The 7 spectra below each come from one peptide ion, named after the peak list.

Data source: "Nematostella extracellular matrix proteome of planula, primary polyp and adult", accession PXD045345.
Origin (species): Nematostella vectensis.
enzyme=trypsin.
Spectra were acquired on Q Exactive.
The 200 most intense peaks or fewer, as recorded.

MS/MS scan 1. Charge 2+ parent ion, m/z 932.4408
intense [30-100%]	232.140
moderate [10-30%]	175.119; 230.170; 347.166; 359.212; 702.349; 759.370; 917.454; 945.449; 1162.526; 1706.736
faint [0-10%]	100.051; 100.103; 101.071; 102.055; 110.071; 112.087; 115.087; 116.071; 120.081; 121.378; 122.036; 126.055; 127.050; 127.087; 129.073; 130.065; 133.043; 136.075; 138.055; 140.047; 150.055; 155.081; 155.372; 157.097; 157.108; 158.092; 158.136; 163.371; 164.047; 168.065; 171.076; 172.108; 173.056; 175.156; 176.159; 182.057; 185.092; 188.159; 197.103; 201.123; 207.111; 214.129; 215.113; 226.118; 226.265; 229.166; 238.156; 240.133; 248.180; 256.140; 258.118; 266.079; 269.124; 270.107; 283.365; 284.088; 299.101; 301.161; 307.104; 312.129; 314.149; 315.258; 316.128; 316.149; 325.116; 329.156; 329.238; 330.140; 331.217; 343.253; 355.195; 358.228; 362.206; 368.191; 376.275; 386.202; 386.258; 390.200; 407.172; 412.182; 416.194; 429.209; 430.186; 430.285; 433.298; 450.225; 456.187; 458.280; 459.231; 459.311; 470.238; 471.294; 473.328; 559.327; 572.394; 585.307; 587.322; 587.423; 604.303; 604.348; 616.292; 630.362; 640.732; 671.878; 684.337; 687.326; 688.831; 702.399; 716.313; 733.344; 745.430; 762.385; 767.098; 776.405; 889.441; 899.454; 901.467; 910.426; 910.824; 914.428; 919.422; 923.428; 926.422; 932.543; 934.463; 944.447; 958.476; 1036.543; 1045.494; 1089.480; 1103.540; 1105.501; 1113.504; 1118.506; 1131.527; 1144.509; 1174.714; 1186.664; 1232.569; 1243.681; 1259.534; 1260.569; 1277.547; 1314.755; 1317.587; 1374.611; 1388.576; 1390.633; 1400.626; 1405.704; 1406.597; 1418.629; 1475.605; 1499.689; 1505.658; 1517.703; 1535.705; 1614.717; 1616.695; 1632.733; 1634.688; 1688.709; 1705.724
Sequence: [TMT6plex]-EVEDGWWEGTVDGR
Estimated probability: 99%
Peak assignments:
232.140 → y(2)
702.349 → b(4)
230.170 → intact tag
359.212 → b(1)
347.166 → y(3)
1162.526 → y(10)
945.449 → b(6)
175.119 → y(1)
917.454 → a(6)
759.370 → b(5)
604.303 → y(6)
1632.733 → b(12)
458.280 → b(2)
1131.527 → b(7)
1260.569 → b(8)
331.217 → a(1)
587.322 → b(3)
330.140 → y(3)-NH3
215.113 → y(2)-NH3
158.092 → y(1)-NH3
1505.658 → y(13)
112.087 → imm R-NH3
923.428 → precursor-H2O 2+
1277.547 → y(11)
430.285 → a(2)
1406.597 → y(12)
329.156 → y(3)-H2O
919.422 → y(8)
1517.703 → b(11)
1317.587 → b(9)
1418.629 → b(10)
1103.540 → a(7)
1400.626 → b(10)-H2O
316.149 → internal-TVD
559.327 → a(3)
1232.569 → a(8)
733.344 → y(7)
316.128 → internal-WE
429.209 → y(4)-NH3
1499.689 → b(11)-H2O
1144.509 → y(10)-H2O
1105.501 → y(9)
1388.576 → y(12)-H2O
214.129 → y(2)-H2O
1614.717 → b(12)-H2O
102.055 → imm E
684.337 → b(4)-H2O
157.108 → y(1)-H2O
716.313 → y(7)-NH3
1259.534 → y(11)-H2O
201.123 → internal-TV
430.186 → internal-GWW
173.056 → internal-DG

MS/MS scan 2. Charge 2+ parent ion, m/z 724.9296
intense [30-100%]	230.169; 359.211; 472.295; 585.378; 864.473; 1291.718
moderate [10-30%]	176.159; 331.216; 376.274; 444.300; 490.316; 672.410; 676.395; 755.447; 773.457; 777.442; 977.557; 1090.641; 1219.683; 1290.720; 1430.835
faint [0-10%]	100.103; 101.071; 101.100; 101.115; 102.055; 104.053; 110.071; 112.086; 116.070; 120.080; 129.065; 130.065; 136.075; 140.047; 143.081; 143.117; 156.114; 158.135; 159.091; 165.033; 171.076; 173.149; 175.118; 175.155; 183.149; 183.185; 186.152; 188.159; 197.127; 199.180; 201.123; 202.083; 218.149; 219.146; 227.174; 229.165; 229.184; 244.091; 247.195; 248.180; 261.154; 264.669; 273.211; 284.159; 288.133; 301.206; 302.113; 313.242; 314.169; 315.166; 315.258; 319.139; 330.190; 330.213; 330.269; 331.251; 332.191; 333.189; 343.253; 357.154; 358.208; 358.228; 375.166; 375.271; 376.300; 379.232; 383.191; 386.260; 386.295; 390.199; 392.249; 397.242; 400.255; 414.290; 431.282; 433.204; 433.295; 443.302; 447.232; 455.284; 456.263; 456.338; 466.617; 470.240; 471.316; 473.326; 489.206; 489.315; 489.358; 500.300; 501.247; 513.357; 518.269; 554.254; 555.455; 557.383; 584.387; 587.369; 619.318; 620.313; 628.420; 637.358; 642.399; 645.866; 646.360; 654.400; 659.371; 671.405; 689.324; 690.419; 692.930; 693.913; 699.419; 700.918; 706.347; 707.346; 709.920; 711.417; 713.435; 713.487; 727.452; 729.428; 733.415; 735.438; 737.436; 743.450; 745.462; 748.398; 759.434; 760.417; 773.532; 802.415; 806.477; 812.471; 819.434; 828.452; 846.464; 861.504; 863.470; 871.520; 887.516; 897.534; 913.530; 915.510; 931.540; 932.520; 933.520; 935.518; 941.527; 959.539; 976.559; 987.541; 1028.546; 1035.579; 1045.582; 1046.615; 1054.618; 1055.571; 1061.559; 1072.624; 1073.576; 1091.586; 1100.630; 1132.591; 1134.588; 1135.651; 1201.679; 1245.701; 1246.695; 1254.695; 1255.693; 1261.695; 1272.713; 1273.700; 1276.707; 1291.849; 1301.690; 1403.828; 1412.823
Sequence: [TMT6plex]-EIISTWNK[TMT6plex]
Estimated probability: 99%
Peak assignments:
230.169 → intact tag
359.211 → b(1)
472.295 → b(2)
864.473 → y(5)
585.378 → b(3)
977.557 → y(6)
376.274 → y(1)
490.316 → y(2)
676.395 → y(3)
1090.641 → y(7)
331.216 → a(1)
672.410 → b(4)
444.300 → a(2)
777.442 → y(4)
773.457 → b(5)
755.447 → b(5)-H2O
1073.576 → b(7)
959.539 → b(6)
557.383 → a(3)
931.540 → a(6)
941.527 → b(6)-H2O
745.462 → a(5)
159.091 → imm W
654.400 → b(4)-H2O
846.464 → y(5)-H2O
199.180 → internal-II-CO
1045.582 → a(7)
659.371 → y(3)-NH3
759.434 → y(4)-H2O
1072.624 → y(7)-H2O
227.174 → internal-II
288.133 → internal-TW
760.417 → y(4)-NH3
1055.571 → b(7)-H2O
201.123 → internal-IS
489.206 → internal-STWN
357.154 → internal-STW-H2O
375.166 → internal-STW
102.055 → imm E

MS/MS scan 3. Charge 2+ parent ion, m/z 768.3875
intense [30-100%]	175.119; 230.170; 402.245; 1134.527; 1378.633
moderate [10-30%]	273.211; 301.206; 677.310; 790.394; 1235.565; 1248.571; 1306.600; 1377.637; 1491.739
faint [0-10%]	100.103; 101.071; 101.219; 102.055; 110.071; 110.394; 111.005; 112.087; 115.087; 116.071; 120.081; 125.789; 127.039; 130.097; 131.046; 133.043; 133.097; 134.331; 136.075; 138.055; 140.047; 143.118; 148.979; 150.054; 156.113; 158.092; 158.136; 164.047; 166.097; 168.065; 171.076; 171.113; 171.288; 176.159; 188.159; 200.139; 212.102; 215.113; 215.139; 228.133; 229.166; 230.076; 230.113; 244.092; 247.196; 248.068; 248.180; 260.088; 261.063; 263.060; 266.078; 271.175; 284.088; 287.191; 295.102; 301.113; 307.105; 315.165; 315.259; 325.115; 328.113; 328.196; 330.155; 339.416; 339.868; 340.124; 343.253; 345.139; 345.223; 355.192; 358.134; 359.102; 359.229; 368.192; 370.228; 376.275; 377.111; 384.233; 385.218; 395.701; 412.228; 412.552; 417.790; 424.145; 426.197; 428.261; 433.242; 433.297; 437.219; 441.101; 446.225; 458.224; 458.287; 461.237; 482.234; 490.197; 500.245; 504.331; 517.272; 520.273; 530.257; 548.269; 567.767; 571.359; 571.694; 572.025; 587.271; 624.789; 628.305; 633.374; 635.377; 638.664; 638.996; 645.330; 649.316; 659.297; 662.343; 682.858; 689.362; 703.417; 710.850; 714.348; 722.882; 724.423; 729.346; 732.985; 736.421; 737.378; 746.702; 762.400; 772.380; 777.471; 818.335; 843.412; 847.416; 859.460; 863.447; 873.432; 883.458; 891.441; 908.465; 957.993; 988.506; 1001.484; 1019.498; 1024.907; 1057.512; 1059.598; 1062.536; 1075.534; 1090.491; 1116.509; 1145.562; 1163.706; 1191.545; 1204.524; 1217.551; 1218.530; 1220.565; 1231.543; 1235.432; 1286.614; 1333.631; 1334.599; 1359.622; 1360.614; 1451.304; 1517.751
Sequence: [TMT6plex]-AC[Carbamidomethyl]SELTQDGGIR
Estimated probability: 99%
Peak assignments:
402.245 → y(4)
230.170 → intact tag
1134.527 → b(8)
175.119 → y(1)
677.310 → b(4)
790.394 → b(5)
301.206 → b(1)
1235.565 → y(11)
273.211 → a(1)
1248.571 → b(10)
859.460 → y(8)
461.237 → b(2)
1075.534 → y(10)
891.441 → b(6)
158.092 → y(1)-NH3
649.316 → a(4)
385.218 → y(4)-NH3
548.269 → b(3)
271.175 → y(2)-NH3
1019.498 → b(7)
988.506 → y(9)
433.242 → a(2)
520.273 → a(3)
873.432 → b(6)-H2O
1191.545 → b(9)
517.272 → y(5)
328.196 → y(3)-NH3
762.400 → a(5)
500.245 → y(5)-NH3
101.071 → imm Q
112.087 → imm R-NH3
645.330 → y(6)
143.118 → internal-GI-CO
171.113 → internal-GI
1001.484 → b(7)-H2O
230.076 → internal-DGG
244.092 → internal-QD
345.223 → y(3)
377.111 → internal-C[Carbamidomethyl]SE
228.133 → internal-GGI
358.134 → internal-QDGG
133.043 → imm C(cam)
345.139 → internal-TQD
628.305 → y(6)-NH3
1218.530 → y(11)-NH3
772.380 → b(5)-H2O
102.055 → imm E
212.102 → internal-TQ-H2O
230.113 → internal-TQ
1231.543 → b(10)-NH3
490.197 → internal-C[Carbamidomethyl]SEL
301.113 → internal-QDG
384.233 → y(4)-H2O
659.297 → b(4)-H2O
863.447 → a(6)
1217.551 → y(11)-H2O
458.224 → internal-LTQD
248.068 → internal-C[Carbamidomethyl]S
530.257 → b(3)-H2O
215.139 → internal-LT
1116.509 → b(8)-H2O
359.102 → internal-C[Carbamidomethyl]SE-H2O
729.346 → y(7)-NH3

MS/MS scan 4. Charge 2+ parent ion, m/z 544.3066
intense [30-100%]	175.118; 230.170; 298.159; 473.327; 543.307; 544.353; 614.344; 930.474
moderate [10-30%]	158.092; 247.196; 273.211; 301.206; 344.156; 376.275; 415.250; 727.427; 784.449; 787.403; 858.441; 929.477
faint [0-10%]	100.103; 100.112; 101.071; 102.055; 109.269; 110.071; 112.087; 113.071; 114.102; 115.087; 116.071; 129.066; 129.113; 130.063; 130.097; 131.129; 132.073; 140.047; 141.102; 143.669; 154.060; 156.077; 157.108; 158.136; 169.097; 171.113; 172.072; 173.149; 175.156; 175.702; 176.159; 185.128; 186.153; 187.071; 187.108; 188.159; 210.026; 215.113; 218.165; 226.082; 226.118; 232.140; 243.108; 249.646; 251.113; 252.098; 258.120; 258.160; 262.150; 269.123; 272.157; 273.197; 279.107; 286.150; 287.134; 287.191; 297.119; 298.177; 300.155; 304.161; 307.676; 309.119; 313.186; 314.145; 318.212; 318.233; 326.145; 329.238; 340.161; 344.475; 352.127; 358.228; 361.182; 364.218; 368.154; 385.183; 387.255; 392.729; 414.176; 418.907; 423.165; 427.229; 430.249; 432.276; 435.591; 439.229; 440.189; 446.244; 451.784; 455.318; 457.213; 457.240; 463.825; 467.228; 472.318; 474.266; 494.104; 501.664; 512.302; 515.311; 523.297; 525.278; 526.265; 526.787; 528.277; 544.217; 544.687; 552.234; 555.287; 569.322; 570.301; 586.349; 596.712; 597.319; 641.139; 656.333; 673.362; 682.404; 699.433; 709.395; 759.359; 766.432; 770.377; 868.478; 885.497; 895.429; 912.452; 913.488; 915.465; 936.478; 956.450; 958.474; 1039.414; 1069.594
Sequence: [TMT6plex]-ANQALGER
Estimated probability: 99%
Peak assignments:
175.118 → y(1)
230.170 → intact tag
614.344 → b(4)
158.092 → y(1)-NH3
727.427 → b(5)
784.449 → b(6)
787.403 → y(7)
301.206 → b(1)
415.250 → b(2)
273.211 → a(1)
344.156 → y(3)-NH3
112.087 → imm R-NH3
586.349 → a(4)
913.488 → b(7)
515.311 → a(3)
885.497 → a(7)
102.055 → imm E
457.240 → y(4)-NH3
361.182 → y(3)
699.433 → a(5)
474.266 → y(4)
673.362 → y(6)
287.134 → y(2)-NH3
770.377 → y(7)-NH3
314.145 → internal-NQA
597.319 → b(4)-NH3
304.161 → y(2)
101.071 → imm Q
157.108 → y(1)-H2O
656.333 → y(6)-NH3
387.255 → a(2)
427.229 → internal-NQAL
129.113 → imm R
313.186 → internal-QAL
528.277 → y(5)-NH3
286.150 → y(2)-H2O
300.155 → internal-LGE
766.432 → b(6)-H2O

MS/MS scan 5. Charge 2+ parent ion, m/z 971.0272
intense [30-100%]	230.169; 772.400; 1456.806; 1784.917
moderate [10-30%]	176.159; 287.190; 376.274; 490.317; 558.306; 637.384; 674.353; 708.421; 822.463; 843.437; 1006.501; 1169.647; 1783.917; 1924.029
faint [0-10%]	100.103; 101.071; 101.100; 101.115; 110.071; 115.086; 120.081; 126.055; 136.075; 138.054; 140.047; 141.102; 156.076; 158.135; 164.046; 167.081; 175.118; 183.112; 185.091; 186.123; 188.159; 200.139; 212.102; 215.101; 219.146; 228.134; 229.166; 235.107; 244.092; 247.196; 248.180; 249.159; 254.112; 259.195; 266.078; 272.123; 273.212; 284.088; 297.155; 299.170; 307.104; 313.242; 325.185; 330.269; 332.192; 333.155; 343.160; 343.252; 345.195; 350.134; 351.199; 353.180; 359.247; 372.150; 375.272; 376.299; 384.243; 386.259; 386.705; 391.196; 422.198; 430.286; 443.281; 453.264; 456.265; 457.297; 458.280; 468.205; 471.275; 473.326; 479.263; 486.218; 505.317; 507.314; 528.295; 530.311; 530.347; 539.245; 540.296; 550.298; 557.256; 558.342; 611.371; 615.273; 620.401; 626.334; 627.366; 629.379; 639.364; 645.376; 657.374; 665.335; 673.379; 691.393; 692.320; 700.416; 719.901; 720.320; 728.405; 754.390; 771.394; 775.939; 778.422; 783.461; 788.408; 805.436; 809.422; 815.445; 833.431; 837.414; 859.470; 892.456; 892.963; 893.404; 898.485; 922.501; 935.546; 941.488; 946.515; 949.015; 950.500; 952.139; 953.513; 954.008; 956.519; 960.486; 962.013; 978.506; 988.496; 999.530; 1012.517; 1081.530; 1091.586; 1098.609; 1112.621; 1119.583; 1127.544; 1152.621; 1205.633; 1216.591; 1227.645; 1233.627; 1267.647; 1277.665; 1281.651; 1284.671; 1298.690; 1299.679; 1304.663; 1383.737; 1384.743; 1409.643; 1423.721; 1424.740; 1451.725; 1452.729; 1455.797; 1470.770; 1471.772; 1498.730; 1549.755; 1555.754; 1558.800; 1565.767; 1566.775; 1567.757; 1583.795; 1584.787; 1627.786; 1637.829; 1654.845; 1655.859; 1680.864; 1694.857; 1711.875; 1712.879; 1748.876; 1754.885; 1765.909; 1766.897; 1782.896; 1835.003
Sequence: [TMT6plex]-GPSSVDAYINAFNK[TMT6plex]
Estimated probability: 99%
Peak assignments:
230.169 → intact tag
772.400 → b(6)
376.274 → y(1)
1006.501 → b(8)
287.190 → b(1)
490.317 → y(2)
843.437 → b(7)
822.463 → y(5)
558.306 → b(4)
637.384 → y(3)
708.421 → y(4)
1169.647 → y(8)
1119.583 → b(9)
935.546 → y(6)
657.374 → b(5)
629.379 → a(5)
1233.627 → b(10)
259.195 → a(1)
1304.663 → b(11)
471.275 → b(3)
136.075 → imm Y
978.506 → a(8)
530.311 → a(4)
1098.609 → y(7)
1284.671 → y(9)
443.281 → a(3)
805.436 → y(5)-NH3
540.296 → b(4)-H2O
120.081 → imm F
228.134 → internal-IN
486.218 → internal-PSSVD
200.139 → internal-IN-CO
185.091 → internal-PS
1152.621 → y(8)-NH3
299.170 → internal-INA
384.243 → b(2)
1451.725 → b(12)
1565.767 → b(13)
1091.586 → a(9)
815.445 → a(7)
1267.647 → y(9)-NH3
1654.845 → y(13)
1383.737 → y(10)
988.496 → b(8)-H2O
962.013 → precursor-H2O 2+
350.134 → internal-DAY
639.364 → b(5)-H2O
359.247 → y(1)-NH3
754.390 → b(6)-H2O
272.123 → internal-PSS
254.112 → internal-PSS-H2O
235.107 → internal-AY
333.155 → internal-NAF
557.256 → internal-PSSVDA
1470.770 → y(11)
167.081 → internal-PS-H2O
1637.829 → y(13)-NH3
1205.633 → a(10)
691.393 → y(4)-NH3
391.196 → internal-YIN
453.264 → b(3)-H2O
215.101 → internal-VD
1216.591 → b(10)-NH3

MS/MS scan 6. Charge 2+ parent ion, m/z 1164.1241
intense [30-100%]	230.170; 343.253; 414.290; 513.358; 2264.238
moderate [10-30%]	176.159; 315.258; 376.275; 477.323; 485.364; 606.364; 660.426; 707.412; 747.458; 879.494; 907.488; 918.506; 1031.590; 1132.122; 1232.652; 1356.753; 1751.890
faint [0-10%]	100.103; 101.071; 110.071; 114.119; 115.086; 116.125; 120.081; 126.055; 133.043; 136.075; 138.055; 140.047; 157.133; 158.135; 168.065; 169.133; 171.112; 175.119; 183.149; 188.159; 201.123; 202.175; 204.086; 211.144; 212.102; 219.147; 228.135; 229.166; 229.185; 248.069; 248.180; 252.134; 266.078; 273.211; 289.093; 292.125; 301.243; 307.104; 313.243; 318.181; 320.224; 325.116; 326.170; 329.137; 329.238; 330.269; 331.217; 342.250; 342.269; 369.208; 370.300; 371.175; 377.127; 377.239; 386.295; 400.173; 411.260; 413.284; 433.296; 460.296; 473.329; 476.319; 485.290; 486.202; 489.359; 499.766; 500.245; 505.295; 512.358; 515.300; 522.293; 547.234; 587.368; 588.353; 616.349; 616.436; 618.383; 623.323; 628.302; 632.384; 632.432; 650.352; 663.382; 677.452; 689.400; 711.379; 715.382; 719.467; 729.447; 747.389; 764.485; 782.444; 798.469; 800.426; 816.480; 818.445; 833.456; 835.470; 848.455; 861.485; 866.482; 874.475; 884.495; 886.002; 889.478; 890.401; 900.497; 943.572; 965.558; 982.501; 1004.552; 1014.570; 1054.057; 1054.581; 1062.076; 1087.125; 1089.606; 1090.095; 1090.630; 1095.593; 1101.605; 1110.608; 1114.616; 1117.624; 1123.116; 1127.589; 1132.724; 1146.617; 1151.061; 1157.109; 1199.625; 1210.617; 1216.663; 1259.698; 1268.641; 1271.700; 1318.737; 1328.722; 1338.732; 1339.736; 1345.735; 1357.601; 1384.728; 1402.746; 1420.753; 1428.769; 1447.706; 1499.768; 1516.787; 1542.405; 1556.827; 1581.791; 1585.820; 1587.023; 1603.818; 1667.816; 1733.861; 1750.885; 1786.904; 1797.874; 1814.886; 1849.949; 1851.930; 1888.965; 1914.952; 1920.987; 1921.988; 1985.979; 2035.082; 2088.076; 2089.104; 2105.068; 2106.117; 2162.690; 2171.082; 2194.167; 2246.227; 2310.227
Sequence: [TMT6plex]-IAVFSC[Carbamidomethyl]PLDLM[Oxidation]QTETK[TMT6plex]
Estimated probability: 99%
Peak assignments:
230.170 → intact tag
414.290 → b(2)
513.358 → b(3)
343.253 → b(1)
660.426 → b(4)
315.258 → a(1)
376.275 → y(1)
477.323 → y(2)
907.488 → b(6)
1356.753 → y(10)-CH4SO
1031.590 → y(7)-CH4SO
1232.652 → b(9)
747.458 → b(5)
879.494 → a(6)
918.506 → y(6)-CH4SO
1132.122 → precursor-CH4SO 2+
707.412 → y(4)
606.364 → y(3)
485.364 → a(3)
835.470 → y(5)
1146.617 → y(8)-CH4SO
326.170 → internal-PLD
386.295 → a(2)
889.478 → b(6)-H2O
632.432 → a(4)
1603.818 → y(12)-CH4SO
120.081 → imm F
1117.624 → b(8)
1420.753 → y(10)
1750.885 → y(13)-CH4SO
1095.593 → y(7)
1345.735 → b(10)
729.447 → b(5)-H2O
1516.787 → y(11)-CH4SO
818.445 → y(5)-NH3
133.043 → imm C(cam)
1920.987 → y(15)-CH4SO
719.467 → a(5)
1210.617 → y(8)
183.149 → internal-PL-CO
588.353 → y(3)-H2O
1849.949 → y(14)-CH4SO
486.202 → internal-C[Carbamidomethyl]PLD
982.501 → y(6)
171.112 → internal-AV
101.071 → imm Q
460.296 → y(2)-NH3
689.400 → y(4)-H2O
371.175 → internal-C[Carbamidomethyl]PL
1428.769 → b(11)-CH4SO
1259.698 → y(9)-CH4SO
211.144 → internal-PL
318.181 → internal-AVF
1402.746 → y(10)-H2O
1556.827 → b(12)-CH4SO
248.069 → internal-SC[Carbamidomethyl]
1667.816 → y(12)
1814.886 → y(13)

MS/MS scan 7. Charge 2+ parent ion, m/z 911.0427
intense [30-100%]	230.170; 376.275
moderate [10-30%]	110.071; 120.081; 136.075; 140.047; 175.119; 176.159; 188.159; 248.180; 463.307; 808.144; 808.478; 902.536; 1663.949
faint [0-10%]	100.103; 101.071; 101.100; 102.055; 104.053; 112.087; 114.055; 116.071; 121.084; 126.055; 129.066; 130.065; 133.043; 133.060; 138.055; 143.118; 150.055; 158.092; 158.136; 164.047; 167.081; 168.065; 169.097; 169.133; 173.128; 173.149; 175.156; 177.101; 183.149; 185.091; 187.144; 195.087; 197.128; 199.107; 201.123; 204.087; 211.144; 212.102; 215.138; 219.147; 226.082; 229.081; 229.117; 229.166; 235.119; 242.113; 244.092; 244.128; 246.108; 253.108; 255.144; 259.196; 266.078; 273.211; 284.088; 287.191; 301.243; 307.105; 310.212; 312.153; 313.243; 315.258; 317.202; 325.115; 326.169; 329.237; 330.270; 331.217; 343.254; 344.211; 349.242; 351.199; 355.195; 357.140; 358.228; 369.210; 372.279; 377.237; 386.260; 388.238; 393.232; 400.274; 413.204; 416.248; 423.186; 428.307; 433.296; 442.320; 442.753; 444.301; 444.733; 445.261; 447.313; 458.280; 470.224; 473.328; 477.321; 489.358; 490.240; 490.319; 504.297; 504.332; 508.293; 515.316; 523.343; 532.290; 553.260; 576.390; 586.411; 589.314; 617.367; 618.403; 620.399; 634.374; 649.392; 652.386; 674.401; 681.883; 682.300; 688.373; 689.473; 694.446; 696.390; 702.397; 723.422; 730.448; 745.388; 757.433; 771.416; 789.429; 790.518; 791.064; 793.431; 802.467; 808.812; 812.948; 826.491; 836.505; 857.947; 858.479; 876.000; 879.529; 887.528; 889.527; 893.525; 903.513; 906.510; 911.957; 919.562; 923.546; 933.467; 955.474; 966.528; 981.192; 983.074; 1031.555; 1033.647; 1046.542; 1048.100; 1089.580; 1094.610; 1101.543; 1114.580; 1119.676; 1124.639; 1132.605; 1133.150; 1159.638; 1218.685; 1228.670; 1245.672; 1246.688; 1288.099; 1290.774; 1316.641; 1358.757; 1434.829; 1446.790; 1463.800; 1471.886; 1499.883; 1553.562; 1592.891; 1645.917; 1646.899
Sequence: [TMT6plex]-GTGSGISLETLISK[TMT6plex]
Estimated probability: 99%
Peak assignments:
230.170 → intact tag
376.275 → y(1)
463.307 → y(2)
576.390 → y(3)
702.397 → b(6)
1031.555 → b(9)
589.314 → b(5)
287.191 → b(1)
246.108 → internal-TGS
789.429 → b(7)
790.518 → y(5)
532.290 → b(4)
674.401 → a(6)
689.473 → y(4)
388.238 → b(2)
1132.605 → b(10)
102.055 → imm E
1119.676 → y(8)
919.562 → y(6)
1358.757 → b(12)
1245.672 → b(11)
445.261 → b(3)
504.297 → a(4)
259.196 → a(1)
1114.580 → b(10)-H2O
771.416 → b(7)-H2O